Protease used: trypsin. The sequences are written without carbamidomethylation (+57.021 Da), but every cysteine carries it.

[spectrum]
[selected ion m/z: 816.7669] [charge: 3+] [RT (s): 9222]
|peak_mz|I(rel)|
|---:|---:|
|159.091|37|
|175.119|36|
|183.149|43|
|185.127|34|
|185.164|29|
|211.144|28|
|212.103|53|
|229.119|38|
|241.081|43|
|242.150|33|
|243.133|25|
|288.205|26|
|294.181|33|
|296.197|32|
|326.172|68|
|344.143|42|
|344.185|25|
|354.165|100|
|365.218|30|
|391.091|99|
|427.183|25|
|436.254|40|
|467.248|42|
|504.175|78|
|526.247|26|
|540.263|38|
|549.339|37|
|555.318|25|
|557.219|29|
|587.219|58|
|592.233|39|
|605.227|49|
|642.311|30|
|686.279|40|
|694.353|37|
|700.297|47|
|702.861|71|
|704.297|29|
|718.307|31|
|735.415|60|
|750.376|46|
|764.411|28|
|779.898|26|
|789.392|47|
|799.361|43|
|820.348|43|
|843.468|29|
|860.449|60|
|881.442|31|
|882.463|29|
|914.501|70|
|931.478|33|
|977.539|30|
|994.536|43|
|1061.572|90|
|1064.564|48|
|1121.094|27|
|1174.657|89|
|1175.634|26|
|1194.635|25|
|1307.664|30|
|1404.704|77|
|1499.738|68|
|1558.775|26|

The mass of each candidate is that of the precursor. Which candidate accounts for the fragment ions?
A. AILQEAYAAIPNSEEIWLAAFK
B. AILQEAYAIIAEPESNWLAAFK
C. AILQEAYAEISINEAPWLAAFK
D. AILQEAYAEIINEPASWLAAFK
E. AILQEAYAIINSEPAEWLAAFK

Answer: A (AILQEAYAAIPNSEEIWLAAFK). b and y ions matched: 13 for A, 8 for B, 8 for C, 8 for D and 8 for E.

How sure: very high, 99%
Fragment assignments:
159.091	immonium W
185.127	b2
294.181	y2
365.218	y3
436.254	y4
549.339	y5
555.318	b5
557.219	internal PNSEE
694.353	y12-NH3^2
702.861	y12^2
735.415	y6
860.449	b8
931.478	b9
977.539	y8
1307.664	y11
1404.704	y12